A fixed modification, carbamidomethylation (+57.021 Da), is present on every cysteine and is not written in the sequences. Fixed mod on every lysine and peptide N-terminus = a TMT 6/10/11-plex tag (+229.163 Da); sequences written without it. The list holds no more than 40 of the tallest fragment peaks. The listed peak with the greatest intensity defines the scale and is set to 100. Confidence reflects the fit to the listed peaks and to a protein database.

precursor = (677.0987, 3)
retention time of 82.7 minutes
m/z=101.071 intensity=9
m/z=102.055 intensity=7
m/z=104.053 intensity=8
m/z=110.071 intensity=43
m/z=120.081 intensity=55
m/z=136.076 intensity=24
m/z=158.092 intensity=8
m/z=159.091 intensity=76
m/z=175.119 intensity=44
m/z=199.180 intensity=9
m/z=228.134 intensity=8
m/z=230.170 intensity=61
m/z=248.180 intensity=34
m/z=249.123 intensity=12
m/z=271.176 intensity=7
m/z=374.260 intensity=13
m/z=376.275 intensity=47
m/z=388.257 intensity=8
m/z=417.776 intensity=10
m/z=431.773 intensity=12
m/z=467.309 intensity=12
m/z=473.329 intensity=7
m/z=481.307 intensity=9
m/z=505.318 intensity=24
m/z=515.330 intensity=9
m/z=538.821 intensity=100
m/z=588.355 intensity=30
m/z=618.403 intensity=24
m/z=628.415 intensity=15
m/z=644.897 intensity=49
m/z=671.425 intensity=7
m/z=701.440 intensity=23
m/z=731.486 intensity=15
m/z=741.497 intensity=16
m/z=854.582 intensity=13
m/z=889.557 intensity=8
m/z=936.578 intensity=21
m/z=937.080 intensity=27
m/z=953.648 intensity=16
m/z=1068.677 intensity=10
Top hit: KSTSVDVLLINLIR [99%]
Modifications: only the fixed ones
Error: +1.5 ppm
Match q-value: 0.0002
Precursor neutral mass: 2028.274 Da
Assigned peaks: y1-NH3+ 158.092, y1+ 175.119, int IN 228.134, cleaved tag 230.170, y2-NH3+ 271.176, b3++ 388.257, b4++ 431.773, b5++ 481.307, y4+ 515.330, b6++ 538.821, b7++ 588.355, y5+ 628.415, b8++ 644.897, precursor-NH3+++ 671.425, b9++ 701.440, y6+ 741.497, y7+ 854.582, y8+ 953.648, y9+ 1068.677

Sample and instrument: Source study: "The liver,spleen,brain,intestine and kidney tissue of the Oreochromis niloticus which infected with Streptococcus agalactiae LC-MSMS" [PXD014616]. Sampled organism(s): Oreochromis niloticus niloticus. Conditions of this sample: fraction: 10. Enzyme: trypsin. The spectra come from Q Exactive, and fragmentation was by HCD.